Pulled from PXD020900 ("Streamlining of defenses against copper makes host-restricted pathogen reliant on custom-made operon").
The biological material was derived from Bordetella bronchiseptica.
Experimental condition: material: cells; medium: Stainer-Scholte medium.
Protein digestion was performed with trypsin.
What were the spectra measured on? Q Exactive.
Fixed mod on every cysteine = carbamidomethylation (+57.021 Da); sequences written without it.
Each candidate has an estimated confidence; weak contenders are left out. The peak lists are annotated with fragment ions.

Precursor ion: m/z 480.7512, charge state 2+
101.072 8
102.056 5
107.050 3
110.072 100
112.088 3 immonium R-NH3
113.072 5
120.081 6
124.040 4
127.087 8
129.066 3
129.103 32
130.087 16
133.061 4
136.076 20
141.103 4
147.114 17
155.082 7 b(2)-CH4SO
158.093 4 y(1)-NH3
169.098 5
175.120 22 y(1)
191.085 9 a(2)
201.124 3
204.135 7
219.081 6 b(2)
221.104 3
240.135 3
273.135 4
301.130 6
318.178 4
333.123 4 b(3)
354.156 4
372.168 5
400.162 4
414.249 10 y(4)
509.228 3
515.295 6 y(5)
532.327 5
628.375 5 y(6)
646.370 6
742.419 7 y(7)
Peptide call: M[Oxidation]ANLTPAAR [firm, 99%]
Modifications: oxidation on M1
Calculated mass: 959.4859 Da
Cleavages seen: 5 of 8
Source protein: L-threonine dehydratase (ilvA_3, A0ABR4RI56)
Precursor neutral mass: 959.488 Da
Residues the ladder does not order: M1-A2, P6-A8